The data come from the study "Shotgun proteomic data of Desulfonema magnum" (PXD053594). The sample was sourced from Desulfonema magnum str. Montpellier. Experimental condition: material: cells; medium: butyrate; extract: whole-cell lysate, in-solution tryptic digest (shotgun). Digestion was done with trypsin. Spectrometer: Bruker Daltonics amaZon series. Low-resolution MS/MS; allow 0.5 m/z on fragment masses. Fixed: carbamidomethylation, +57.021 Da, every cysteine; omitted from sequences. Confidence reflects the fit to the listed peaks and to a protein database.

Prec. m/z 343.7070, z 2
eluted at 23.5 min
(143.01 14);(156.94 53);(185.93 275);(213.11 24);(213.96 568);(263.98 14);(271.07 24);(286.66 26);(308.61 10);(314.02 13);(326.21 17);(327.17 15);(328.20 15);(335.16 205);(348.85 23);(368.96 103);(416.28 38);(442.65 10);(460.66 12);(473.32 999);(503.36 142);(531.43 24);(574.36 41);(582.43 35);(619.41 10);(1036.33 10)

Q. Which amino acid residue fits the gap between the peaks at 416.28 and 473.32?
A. Observed difference: 57.04. Matching residue: glycine (G). Residue mass: 57.02.

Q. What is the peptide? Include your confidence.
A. NVGGALR (confident)

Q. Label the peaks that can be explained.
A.
213.96 → b2
271.07 → b3
286.66 → y6++
328.20 → b4
416.28 → y4
473.32 → y5

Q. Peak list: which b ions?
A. b2, b3 and b4.

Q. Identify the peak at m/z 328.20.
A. m/z 328.20 is assigned as b4, that is, the first 4 residues (NVGG), charge 1+.

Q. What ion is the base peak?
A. m/z 473.32 = y5; the last 5 residues (GGALR), charge 1+.